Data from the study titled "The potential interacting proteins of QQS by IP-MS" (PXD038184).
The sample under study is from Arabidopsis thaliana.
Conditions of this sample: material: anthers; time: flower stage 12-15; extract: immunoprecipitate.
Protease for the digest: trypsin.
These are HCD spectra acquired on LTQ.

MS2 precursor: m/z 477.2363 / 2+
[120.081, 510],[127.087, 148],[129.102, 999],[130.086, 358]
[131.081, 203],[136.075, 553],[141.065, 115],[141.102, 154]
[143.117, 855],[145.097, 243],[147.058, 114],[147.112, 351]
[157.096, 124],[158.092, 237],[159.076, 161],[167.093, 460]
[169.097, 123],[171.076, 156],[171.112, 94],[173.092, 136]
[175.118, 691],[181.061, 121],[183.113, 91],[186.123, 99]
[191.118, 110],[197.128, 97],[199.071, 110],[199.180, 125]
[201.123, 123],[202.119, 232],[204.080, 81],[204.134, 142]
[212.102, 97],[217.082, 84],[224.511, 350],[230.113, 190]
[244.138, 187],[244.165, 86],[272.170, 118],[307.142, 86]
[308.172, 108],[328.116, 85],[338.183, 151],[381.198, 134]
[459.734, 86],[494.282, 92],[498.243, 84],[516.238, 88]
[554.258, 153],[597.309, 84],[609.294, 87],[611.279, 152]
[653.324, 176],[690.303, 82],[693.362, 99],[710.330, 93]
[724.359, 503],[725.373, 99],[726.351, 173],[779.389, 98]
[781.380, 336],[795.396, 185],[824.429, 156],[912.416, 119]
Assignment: [+57.0215]-TAAVSEYR
Confidence: 85%
Molecular formula: C40H64N12O15 | Theoretical neutral mass: 952.4614 Da | Precursor mass error: -3.5 ppm | Cleavages seen: 6 of 7
Annotation: 175.118 y1, 338.183 y2, 554.258 y4, 653.324 y5, 724.359 y6, 795.396 y7, 159.076 b1, 230.113 b2, 158.092 y1-17, 212.102 b2-18, 131.081 a1, 202.119 a2, 136.075 imm Y